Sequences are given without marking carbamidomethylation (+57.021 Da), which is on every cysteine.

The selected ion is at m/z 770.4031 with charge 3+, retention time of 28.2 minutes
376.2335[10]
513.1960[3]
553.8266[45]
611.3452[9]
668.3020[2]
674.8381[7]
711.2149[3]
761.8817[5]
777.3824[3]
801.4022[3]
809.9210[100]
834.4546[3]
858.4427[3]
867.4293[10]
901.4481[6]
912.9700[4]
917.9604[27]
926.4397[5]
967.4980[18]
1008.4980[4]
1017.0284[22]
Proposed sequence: IYVVTDPANDDPVNPRPGTLR (confidence 90%)
Molecular formula: C101H161N29O33 | Theoretical neutral mass: 2308.1812 Da | Error: +2.7 ppm | Bonds covered: 7 of 20 | Precursor neutral mass: 2308.187 Da
Matched peaks: 513.20 internal-PANDD, 553.83 y10(2+), 611.35 y11(2+), 801.40 y15-17(2+), 809.92 y15(2+), 867.43 y16(2+), 917.96 y17(2+), 967.50 y18(2+), 1017.03 y19(2+)

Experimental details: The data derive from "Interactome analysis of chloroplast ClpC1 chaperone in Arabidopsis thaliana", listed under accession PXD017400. The specimen is from Arabidopsis thaliana. Experimental condition: material: rosette leaf, StrepTactin affinity eluate. The proteins were cleaved with trypsin. Spectra were acquired on Q Exactive.